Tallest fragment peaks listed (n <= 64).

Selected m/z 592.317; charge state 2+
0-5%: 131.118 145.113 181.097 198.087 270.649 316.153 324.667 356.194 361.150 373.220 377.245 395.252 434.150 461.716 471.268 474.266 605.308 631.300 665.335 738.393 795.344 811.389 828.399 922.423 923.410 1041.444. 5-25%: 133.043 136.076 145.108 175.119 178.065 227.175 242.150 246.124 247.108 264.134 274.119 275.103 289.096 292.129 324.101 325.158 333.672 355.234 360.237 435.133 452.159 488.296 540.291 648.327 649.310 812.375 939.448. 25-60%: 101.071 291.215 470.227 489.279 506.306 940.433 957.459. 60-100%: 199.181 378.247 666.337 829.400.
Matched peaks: imm Q = 101.071; imm C(cam) = 133.043; imm Y = 136.076; whole tag = 145.108; a2 = 199.181; b2 = 227.175; internal-IQ = 242.150; internal-QY-28 = 264.134; internal-C[Carbamidomethyl]Q = 289.096; y1 = 291.215; internal-QY = 292.129; internal-YC[Carbamidomethyl] = 324.101; y4-18(2+) = 324.667; y4-17(2+) = 325.158; y4(2+) = 333.672; b3 = 355.234; y2-18 = 360.237; y2 = 378.247; internal-QYC[Carbamidomethyl] = 452.159; y6-18(2+) = 470.227; y3-18 = 488.296; y3-17 = 489.279; y3 = 506.306; y4-18 = 648.327; y4-17 = 649.310; y4 = 666.337; y5-18 = 811.389; y5-17 = 812.375; y5 = 829.400; y6-18 = 939.448; y6-17 = 940.433; y6 = 957.459
Peptide: LIQYC[Carbamidomethyl]QSK[iTRAQ4plex]
Confidence: 99%
Modifications: carbamidomethylation on C5 and an iTRAQ 4-plex tag on K8
Chemical formula: C49[13C]3H86N13[15N]O15S
Theoretical neutral mass: 1182.6189 Da
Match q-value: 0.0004
Source protein: Aldo-keto reductase family 1 member B7 (Akr1b7, P21300)
Position in protein: 196-203
Taxon: Mus musculus

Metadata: Sample: Mus musculus. Recorded for this sample: material: sperm; itraq mix: Cmtm4 knockout and wild type. The proteins underwent trypsin digestion. The experiment used Q Exactive as its mass spectrometer.